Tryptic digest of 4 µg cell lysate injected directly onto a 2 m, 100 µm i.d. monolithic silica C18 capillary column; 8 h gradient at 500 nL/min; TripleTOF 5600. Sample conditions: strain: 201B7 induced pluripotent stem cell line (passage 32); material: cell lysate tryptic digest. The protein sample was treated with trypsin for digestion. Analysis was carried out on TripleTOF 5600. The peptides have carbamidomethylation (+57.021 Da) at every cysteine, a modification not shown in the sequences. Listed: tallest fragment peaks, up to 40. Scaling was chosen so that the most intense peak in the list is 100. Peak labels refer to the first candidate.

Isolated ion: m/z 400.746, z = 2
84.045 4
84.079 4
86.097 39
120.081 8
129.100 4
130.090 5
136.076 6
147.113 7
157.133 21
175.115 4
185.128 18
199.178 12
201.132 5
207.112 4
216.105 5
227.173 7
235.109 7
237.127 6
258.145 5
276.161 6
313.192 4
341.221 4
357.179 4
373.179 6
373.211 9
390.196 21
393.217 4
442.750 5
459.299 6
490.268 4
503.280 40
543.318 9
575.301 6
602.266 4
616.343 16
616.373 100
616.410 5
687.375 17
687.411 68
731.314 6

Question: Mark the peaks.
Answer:
* 147.113 = y(1)
* 276.161 = y(2)
* 390.196 = y(3)
* 503.280 = y(4)
* 616.373 = y(5)
* 687.411 = y(6)
* 185.128 = b(2)
* 258.145 = y(2)-18
* 157.133 = a(2)
* 199.178 = int(LL-28)
* 227.173 = int(LL)
* 341.221 = int(LLN)
* 357.179 = int(LNE)
* 84.045 = imm E-18
* 86.097 = imm L/I

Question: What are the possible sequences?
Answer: LALLNEK (99%)

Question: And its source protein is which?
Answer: Nuclear mitotic apparatus protein 1 (NUMA1, Q14980), residues 261 to 267.

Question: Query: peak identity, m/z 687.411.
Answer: The annotation at m/z 687.411 is y(6), which stands for the last 6 residues (ALLNEK), charge 1+.

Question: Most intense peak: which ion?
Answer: The ion observed at m/z 616.373 is y(5). It represents the last 5 residues (LLNEK), charge 1+.